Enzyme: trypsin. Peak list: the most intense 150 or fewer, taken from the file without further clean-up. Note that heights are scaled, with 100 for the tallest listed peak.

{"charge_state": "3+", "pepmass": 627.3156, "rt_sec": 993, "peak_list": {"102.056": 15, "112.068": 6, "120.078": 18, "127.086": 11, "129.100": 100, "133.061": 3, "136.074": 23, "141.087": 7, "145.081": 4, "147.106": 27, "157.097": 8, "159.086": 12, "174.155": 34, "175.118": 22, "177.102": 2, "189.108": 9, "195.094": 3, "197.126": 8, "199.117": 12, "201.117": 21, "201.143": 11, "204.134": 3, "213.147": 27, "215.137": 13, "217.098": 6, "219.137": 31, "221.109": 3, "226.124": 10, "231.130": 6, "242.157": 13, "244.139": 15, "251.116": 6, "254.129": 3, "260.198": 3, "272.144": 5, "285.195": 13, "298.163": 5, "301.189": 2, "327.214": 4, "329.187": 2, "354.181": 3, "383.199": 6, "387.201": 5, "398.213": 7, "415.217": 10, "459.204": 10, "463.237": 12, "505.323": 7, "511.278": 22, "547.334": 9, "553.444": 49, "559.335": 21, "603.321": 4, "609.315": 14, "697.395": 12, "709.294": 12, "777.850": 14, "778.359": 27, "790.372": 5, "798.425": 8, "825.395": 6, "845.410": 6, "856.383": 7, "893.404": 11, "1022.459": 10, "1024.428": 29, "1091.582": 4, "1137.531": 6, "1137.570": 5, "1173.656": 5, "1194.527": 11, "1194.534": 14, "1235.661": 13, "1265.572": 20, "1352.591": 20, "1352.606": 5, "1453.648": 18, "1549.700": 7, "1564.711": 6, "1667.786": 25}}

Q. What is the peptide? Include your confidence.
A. {"VILTTSAGIMDHEEAHR": "99%"}

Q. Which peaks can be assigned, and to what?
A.
mz,ion
102.056,imm(E)
175.118,y1
777.850,y14++
778.359,y6
825.395,y15-H2O++
1024.428,y8
1194.534,y10
1265.572,y11
1352.606,y12
1453.648,y13
1667.786,y15

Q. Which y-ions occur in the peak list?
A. y1, y6, y8, y10, y11, y12, y13, y14 and y15.

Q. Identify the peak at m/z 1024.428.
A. The ion y8 gives the peak at m/z 1024.428; it corresponds to the last 8 residues (MDHEEAHR), charge 1+.